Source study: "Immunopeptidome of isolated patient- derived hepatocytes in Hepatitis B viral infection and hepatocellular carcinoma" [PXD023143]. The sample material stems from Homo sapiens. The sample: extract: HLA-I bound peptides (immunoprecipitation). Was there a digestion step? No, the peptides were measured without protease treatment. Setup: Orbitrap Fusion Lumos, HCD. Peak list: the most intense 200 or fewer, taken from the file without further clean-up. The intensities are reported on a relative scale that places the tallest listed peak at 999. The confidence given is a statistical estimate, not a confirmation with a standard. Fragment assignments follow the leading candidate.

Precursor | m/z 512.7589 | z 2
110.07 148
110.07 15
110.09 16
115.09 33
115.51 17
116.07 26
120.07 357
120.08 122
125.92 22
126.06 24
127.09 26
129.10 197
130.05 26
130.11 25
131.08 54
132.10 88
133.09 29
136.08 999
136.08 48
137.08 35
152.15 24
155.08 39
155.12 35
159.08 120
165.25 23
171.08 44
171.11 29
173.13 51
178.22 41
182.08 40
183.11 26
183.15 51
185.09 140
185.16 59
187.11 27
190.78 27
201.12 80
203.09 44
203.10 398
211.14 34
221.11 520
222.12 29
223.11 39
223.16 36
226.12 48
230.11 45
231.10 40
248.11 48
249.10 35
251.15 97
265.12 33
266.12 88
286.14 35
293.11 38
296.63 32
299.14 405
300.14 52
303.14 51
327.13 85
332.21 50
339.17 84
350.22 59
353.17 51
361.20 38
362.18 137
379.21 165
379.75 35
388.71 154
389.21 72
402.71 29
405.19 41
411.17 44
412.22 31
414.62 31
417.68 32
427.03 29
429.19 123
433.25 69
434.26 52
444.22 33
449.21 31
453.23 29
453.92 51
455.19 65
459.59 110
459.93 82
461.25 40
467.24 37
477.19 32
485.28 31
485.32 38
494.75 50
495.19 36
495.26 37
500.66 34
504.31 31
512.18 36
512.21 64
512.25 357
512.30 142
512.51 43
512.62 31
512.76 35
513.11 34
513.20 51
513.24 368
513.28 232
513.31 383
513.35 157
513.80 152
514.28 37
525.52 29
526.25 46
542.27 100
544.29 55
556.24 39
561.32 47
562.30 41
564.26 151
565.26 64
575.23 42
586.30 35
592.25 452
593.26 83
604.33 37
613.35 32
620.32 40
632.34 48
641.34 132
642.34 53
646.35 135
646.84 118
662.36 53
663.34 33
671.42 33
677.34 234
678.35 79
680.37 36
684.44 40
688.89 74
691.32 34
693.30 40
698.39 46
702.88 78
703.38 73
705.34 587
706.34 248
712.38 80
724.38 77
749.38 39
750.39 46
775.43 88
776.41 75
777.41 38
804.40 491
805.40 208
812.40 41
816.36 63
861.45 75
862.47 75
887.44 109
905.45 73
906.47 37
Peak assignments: 110.07 = immonium H; 120.07 = y1+; 136.08 = immonium Y; 137.08 = immonium Y isotope; 173.13 = internal-VT-CO; 183.11 = internal-VT-H2O; 201.12 = internal-VT; 203.10 = y2-H2O+; 221.11 = y2+; 222.12 = y2+ isotope; 223.16 = internal-HI-CO; 251.15 = internal-HI; 266.12 = internal-QH; 296.63 = b4++; 299.14 = a2+; 300.14 = a2+ isotope; 327.13 = b2+; 350.22 = internal-HIV; 353.17 = b5++; 379.21 = internal-QHI; 402.71 = b6++; 429.19 = internal-YQH; 444.22 = b7-H2O++; 453.23 = b7++; 455.19 = b3+; 542.27 = internal-YQHI; 564.26 = a4+; 565.26 = a4+ isotope; 575.23 = b4-NH3+; 592.25 = b4+; 593.26 = b4+ isotope; 677.34 = a5+; 678.35 = a5+ isotope; 680.37 = y6-H2O+; 698.39 = y6+; 705.34 = b5+; 706.34 = b5+ isotope; 776.41 = a6+; 777.41 = a6+ isotope; 804.40 = b6+; 805.40 = b6+ isotope; 861.45 = y7+; 887.44 = b7-H2O+; 905.45 = b7+
Matches: {"YYQHIVTT": "99%"}
Molecular formula: C48H69N11O14 | Cleavages seen: 7 of 7 | From protein: Prenylcysteine oxidase 1 (PCYOX1, Q9UHG3) | Protein's organism: Homo sapiens | Residues whose order the peaks leave open: none